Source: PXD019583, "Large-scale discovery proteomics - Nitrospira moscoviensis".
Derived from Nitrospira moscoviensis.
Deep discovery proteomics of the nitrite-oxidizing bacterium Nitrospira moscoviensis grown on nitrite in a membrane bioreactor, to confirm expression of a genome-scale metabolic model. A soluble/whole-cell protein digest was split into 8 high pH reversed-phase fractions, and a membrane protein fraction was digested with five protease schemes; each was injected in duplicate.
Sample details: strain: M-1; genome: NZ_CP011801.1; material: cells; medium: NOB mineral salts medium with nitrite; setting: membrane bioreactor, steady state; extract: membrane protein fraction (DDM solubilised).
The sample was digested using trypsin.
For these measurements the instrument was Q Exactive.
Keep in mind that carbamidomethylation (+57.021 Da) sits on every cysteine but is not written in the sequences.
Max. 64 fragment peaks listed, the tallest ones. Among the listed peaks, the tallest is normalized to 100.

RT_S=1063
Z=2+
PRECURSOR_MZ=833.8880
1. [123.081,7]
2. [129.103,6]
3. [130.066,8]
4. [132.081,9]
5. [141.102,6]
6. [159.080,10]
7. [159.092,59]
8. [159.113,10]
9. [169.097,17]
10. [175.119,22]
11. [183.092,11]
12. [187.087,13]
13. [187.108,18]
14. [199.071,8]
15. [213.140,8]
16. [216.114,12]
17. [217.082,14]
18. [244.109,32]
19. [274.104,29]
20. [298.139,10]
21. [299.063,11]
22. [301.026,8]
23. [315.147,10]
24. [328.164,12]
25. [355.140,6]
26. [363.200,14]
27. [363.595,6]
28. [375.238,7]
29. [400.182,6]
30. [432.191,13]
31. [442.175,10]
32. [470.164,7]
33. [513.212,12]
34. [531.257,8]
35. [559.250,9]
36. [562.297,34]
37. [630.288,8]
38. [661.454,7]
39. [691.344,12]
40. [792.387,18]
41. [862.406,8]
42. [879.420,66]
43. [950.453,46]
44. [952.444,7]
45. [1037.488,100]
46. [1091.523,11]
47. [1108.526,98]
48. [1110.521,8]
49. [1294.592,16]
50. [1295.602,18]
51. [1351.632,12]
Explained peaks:
  175.12 y1 +R
  363.20 y3 +ST
  562.30 y5 +AQ
  691.34 y6 +E
  792.39 y7 +T
  879.42 y8 +S
  950.45 y9 +A
  1037.49 y10 +S
  1108.53 y11 +A
  1294.59 y12 +W
  1351.63 y13 +G
  187.11 b2 +VS
  559.25 b5 +EGW
  630.29 b6 +A
  169.10 b2-H2O
  298.14 b3-H2O
  159.11 a2
  531.26 a5
  199.07 int. SE-H2O
  216.11 int. GW-CO
  217.08 int. SE
  244.11 int. GW
  274.10 int. SEG
  315.15 int. GWA
  159.09 immonium W
  1295.60 y12 isotope
Proposed sequence: VSEGWASASTEAQSTR [very high, 99%]
Mods: none
Elemental formula: C68H107N21O28
Precursor error: +1.2 ppm
Bond coverage: 12 of 15
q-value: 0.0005
Source protein: Multidrug efflux system protein (NITMOv2_0025, A0A0K2G6J6)
Protein positions: 1050-1065
Species: Nitrospira moscoviensis
Measured neutral mass: 1665.761 Da